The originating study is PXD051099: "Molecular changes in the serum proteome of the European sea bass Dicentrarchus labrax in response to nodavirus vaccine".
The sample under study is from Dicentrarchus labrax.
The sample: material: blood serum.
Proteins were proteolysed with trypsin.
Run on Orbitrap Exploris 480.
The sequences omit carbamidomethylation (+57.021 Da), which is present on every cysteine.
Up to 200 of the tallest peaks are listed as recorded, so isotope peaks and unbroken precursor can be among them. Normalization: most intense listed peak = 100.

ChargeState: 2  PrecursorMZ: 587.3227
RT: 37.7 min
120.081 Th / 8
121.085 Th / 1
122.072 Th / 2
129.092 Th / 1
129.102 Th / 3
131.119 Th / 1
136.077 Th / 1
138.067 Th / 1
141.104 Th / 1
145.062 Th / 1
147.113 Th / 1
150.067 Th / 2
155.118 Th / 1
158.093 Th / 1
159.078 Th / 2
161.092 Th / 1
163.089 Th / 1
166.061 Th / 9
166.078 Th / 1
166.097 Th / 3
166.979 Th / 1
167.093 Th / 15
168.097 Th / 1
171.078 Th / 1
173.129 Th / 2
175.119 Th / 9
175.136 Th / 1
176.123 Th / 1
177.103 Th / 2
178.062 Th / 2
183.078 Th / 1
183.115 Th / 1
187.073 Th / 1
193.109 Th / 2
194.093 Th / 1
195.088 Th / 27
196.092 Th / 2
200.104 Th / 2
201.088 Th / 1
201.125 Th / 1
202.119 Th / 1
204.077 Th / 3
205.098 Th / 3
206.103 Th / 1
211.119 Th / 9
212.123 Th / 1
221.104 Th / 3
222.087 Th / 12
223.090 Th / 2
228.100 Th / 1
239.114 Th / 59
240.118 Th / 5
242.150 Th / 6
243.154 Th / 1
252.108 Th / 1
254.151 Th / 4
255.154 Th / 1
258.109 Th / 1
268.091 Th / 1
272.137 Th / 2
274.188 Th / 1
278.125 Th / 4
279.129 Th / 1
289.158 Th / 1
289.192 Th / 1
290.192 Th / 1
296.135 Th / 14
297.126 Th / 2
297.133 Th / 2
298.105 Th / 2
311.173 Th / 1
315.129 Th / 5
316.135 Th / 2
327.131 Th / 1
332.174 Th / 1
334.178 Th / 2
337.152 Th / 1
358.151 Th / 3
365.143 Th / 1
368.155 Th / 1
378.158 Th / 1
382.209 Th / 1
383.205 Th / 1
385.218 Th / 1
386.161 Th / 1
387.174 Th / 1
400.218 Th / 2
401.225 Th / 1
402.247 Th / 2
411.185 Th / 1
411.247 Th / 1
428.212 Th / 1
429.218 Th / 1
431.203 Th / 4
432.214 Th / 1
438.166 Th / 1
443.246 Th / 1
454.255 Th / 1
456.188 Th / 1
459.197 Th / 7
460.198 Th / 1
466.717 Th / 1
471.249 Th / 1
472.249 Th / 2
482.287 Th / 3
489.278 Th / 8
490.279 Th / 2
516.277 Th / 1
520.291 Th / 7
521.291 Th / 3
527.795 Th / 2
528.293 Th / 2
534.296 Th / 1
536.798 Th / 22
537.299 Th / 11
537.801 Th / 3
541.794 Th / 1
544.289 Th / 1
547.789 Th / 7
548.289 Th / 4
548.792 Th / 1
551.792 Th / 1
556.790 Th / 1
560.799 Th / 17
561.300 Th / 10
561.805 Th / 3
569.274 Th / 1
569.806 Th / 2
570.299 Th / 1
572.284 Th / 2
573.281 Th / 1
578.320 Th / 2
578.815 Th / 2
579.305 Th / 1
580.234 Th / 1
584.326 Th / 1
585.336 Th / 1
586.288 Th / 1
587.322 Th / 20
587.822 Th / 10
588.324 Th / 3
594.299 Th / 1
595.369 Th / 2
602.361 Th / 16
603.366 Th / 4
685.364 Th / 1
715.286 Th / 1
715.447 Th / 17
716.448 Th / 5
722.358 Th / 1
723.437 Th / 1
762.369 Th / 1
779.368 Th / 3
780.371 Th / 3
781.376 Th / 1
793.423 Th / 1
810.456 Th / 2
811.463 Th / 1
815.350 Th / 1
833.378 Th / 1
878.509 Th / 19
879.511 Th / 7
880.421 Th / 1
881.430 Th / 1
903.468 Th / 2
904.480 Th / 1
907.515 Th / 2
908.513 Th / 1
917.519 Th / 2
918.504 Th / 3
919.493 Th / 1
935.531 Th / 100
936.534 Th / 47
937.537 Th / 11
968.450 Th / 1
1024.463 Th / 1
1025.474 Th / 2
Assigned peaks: 175.119 y1; 402.247 y3; 489.278 y4; 602.361 y5; 715.447 y6; 878.509 y7; 935.531 y8; 536.798 y9^2; 239.114 b2; 296.135 b3; 459.197 b4; 572.284 b5; 685.364 b6; 443.246 b8^2; 158.093 y1-NH3; 272.137 y2-NH3; 385.218 y3-NH3; 472.249 y4-NH3; 585.336 y5-NH3; 917.519 y8-H2O; 918.504 y8-NH3; 527.795 y9-H2O^2; 221.104 b2-H2O; 278.125 b3-H2O; 334.178 b6-H2O^2; 211.119 a2; 431.203 a4; 544.289 a5; 578.320 prec-H2O^2; 578.815 prec-NH3^2; 587.322 prec^2; 167.093 int HG-CO; 173.129 int LS-CO; 195.088 int HG; 201.125 int LS; 358.151 int HGY; 136.077 Y immonium; 168.097 int HG-CO+i; 176.123 y1+i; 196.092 int HG+i; 212.123 a2+i; 240.118 b2+i; 279.129 b3-H2O+i; 460.198 b4+i; 490.279 y4+i; 528.293 y9-H2O^2+i; 537.299 y9^2+i; 537.801 y9^2+2i; 587.822 prec^2+i; 588.324 prec^2+2i; 603.366 y5+i; 716.448 y6+i; 879.511 y7+i; 936.534 y8+i; 937.537 y8+2i
Candidates, best first:
#1 THGYILSLNR, probability 99%
Calculated monoisotopic mass: 1172.6302 Da; Matched intensity: 69%; Order taken from the database: none
Probably co-isolated: FGSTGSDPTFR, charge 2, m/z 586.27; its peaks: 205.098 b2; 520.291 y4; 779.368 y7; 880.421 y8; 1024.463 y10